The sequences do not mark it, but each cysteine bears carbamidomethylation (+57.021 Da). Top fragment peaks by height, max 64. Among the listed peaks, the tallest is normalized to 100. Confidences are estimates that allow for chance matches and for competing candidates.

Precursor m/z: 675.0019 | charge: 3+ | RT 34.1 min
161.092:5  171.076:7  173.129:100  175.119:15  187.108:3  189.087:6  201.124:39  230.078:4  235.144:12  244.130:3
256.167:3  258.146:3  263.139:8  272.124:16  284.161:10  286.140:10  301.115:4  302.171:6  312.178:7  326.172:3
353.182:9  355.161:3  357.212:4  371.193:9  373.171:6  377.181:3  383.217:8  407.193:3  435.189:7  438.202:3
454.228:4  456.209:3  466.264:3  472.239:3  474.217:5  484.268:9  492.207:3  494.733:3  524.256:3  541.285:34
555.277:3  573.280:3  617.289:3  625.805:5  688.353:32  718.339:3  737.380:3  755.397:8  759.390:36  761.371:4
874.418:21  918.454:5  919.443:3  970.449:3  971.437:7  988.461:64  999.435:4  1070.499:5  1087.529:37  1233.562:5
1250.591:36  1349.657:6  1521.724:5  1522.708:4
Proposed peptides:
1. SLTSLGDVYVNDAFGTAHR	99%
PTMs: none
Chemical formula: C88H135N25O30
Bond coverage: 14 of 18
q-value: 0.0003
From protein: Phosphoglycerate kinase (M513_03055, A0A085MFD5)
Protein positions: 151-169
Measured neutral mass: 2021.984 Da
Order not fixed by the main ion series: S1-L2, S4-D7
Ions assigned:
* 175.119 = y1
* 312.178 = y2
* 383.217 = y3
* 484.268 = y4
* 541.285 = y5
* 688.353 = y6
* 759.390 = y7
* 874.418 = y8
* 988.461 = y9
* 494.733 = y9^2
* 1087.529 = y10
* 1250.591 = y11
* 625.805 = y11^2
* 1349.657 = y12
* 201.124 = b2
* 302.171 = b3
* 524.256 = y5-17
* 970.449 = y9-18
* 971.437 = y9-17
* 1070.499 = y10-17
* 1233.562 = y11-17
* 617.289 = y11-17^2
* 284.161 = b3-18
* 371.193 = b4-18
* 755.397 = b8-18
* 918.454 = b9-18
* 1522.708 = b15-17
* 173.129 = a2
* 161.092 = int TS-28
* 171.076 = int TS-18
* 189.087 = int TS
* 230.078 = int ND
* 235.144 = int VY-28
* 258.146 = int SLG
* 263.139 = int VY
* 272.124 = int GDV
* 286.140 = int LGD
* 301.115 = int NDA
* 373.171 = int SLGD
* 377.181 = int YVN
* 435.189 = int GDVY
* 492.207 = int YVND

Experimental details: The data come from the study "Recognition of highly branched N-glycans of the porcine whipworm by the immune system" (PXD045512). Taxon: Trichuris suis. The study characterises N-glycans of the porcine whipworm Trichuris suis and tests their recognition by lectins, C-reactive protein and infected pig sera using a natural glycan microarray. The deposited LC-MS/MS run is a proteomic identification of a selected SDS-PAGE gel band from worm material. The peptides come from proteins digested with trypsin. What were the spectra measured on? Q Exactive.